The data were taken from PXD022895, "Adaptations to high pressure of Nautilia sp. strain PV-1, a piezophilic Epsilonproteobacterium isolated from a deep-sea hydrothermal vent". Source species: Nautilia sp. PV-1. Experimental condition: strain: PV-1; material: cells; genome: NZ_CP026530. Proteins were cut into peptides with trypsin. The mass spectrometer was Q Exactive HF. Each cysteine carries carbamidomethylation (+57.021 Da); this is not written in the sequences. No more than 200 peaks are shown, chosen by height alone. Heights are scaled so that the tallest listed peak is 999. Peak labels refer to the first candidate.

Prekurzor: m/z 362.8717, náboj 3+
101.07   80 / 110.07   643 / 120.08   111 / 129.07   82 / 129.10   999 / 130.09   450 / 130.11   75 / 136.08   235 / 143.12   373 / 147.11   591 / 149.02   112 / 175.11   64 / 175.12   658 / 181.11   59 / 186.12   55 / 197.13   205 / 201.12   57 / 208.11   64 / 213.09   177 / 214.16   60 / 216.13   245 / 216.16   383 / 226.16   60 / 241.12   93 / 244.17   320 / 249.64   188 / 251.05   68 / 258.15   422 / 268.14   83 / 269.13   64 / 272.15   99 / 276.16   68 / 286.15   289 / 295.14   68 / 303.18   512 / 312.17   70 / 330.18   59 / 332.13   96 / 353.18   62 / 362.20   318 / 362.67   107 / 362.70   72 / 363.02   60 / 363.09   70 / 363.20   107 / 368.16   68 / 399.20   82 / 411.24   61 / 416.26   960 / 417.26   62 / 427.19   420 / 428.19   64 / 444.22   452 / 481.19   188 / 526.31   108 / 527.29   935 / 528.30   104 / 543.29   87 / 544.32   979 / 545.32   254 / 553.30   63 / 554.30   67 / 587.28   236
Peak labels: 175.12: y1, 303.18: y2, 416.26: y3, 544.32: y4, 216.13: b2, 330.18: b3, 444.22: b4, 543.29: b5, 272.15: b5 2+, 286.15: y2-NH3, 526.31: y4-H2O, 527.29: y4-NH3, 312.17: b3-H2O, 427.19: b4-NH3, 101.07: immonium Q, 417.26: y3 M+1, 428.19: b4-NH3 M+1, 528.30: y4-NH3 M+1, 545.32: y4 M+1
Peptide: SKNNVQIQR [0.99]
Modifications: none
Calculated monoisotopic mass: 1085.5942 Da
Matched intensity: 45%
Bonds covered: 7 of 8